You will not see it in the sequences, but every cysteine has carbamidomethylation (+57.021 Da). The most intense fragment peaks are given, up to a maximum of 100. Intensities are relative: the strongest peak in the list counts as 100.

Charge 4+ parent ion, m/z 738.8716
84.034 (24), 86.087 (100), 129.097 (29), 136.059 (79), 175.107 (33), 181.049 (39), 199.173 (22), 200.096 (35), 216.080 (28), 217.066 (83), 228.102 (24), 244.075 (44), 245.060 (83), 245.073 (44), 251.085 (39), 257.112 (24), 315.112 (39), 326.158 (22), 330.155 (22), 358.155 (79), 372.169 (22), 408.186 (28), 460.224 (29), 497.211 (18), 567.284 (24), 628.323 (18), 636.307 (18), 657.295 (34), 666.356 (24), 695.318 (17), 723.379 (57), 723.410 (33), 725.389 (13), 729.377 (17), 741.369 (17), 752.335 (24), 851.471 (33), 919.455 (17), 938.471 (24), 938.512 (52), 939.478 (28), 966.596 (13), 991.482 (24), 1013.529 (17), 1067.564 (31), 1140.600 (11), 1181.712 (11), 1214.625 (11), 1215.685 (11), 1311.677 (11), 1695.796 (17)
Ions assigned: [(358.155, "b3+"), (723.379, "y7+"), (245.073, "b2+"), (939.478, "y9+ iso1"), (938.471, "y9+"), (666.356, "y6+"), (1214.625, "y11+")]
Ranking:
1. DEIIEEFHNIAIAQDYISQGGLSYAR | 60%
Neutral mass: 2951.457 Da

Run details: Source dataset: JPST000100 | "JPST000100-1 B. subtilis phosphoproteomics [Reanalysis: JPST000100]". The sample under study is from Bacillus subtilis. Recorded for this sample: extract: phosphopeptide enrichment. Cleavage enzyme: trypsin. Spectrometer: TripleTOF 5600.